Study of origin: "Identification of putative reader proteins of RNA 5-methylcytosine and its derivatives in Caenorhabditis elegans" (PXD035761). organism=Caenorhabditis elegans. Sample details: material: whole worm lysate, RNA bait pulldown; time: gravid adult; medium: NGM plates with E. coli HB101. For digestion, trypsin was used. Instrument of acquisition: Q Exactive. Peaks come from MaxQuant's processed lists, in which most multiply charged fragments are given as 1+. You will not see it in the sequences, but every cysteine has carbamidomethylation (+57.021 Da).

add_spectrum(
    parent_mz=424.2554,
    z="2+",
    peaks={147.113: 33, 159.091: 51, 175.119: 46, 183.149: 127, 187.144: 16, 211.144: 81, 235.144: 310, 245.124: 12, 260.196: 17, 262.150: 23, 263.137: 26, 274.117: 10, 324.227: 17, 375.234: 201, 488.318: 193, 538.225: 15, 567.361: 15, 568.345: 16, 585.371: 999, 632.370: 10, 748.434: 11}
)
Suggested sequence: VYPLISR
Confidence: 99%
PTMs: none | Formula: C40H66N10O10 | Monoisotopic mass: 846.4963 Da | Precursor error: -0.1 ppm | Protein: Serine/threonine-protein kinase mig-15 (mig-15, Q23356) | Protein positions: 810-816 | Protein's organism: Caenorhabditis elegans | Measured neutral mass: 846.496 Da | Stretches of unproven order: none
Peak identities: 175.119 = y1, 183.149 = PL-CO internal, 211.144 = PL internal, 235.144 = a2, 262.150 = y2, 263.137 = b2, 324.227 = PLI internal, 375.234 = y3, 488.318 = y4, 567.361 = y5-H2O, 568.345 = b5-H2O, 585.371 = y5, 748.434 = y6